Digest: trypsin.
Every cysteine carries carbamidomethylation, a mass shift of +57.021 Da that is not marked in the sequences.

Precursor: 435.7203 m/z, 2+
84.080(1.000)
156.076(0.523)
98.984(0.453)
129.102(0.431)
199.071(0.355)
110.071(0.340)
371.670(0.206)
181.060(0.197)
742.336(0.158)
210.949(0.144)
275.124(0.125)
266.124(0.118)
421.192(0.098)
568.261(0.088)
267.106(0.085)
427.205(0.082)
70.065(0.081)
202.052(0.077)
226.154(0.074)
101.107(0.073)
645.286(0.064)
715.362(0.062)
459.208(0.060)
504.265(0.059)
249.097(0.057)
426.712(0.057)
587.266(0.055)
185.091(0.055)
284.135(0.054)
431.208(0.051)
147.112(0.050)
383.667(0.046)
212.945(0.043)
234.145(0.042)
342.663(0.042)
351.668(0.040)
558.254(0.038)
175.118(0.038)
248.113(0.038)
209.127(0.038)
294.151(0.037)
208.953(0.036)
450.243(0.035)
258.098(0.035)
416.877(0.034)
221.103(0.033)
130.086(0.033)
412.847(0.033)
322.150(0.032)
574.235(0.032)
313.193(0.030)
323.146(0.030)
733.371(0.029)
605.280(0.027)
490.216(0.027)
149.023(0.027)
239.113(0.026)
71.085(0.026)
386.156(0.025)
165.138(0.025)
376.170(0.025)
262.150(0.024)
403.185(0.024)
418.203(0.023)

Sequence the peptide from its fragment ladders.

The precursor m/z of 435.7203 at charge 2+ translates to a neutral mass of 869.426 Da.

y series, read from the C-terminus, starting from water plus a proton (19.018):
y1 156.076: +137.058 = H
y2 284.135: +128.059 = Q
y3 421.192: +137.057 = H
y4 558.254: +137.062 = H
y5 645.286: +87.032 = S
y6 742.336: +97.050 = P
Last y ion to MH+: 128.10 = K

Here is the b series, read from the N-terminus and starting from a proton (1.007):
b2 226.154: +225.147 = perhaps K + P (order unknown)
b3 313.193: +87.039 = S
b4 450.243: +137.050 = H
b6 715.362: +265.119 = perhaps H + Q (order unknown)
Spacing between the final b ion and MH+ minus water: 137.06 = H

KPSHHQH matches; calculated mass 869.426 Da.

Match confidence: 99%
What each peak is: {"84.080": "K-17 immonium", "156.076": "y1", "110.071": "H immonium", "371.670": "y6(2+)", "742.336": "y6", "266.124": "y2-18", "421.192": "y3", "267.106": "y2-17", "427.205": "precursor-17(2+)", "70.065": "P immonium", "226.154": "b2", "101.107": "a1", "645.286": "y5", "715.362": "b6", "459.208": "internal-PSHH", "426.712": "precursor-18(2+)", "587.266": "internal-PSHHQ", "284.135": "y2", "558.254": "y4", "209.127": "b2-17", "294.151": "b5(2+)", "450.243": "b4", "322.150": "internal-PSH", "313.193": "b3", "323.146": "y5(2+)", "490.216": "internal-SHHQ", "403.185": "y3-18"}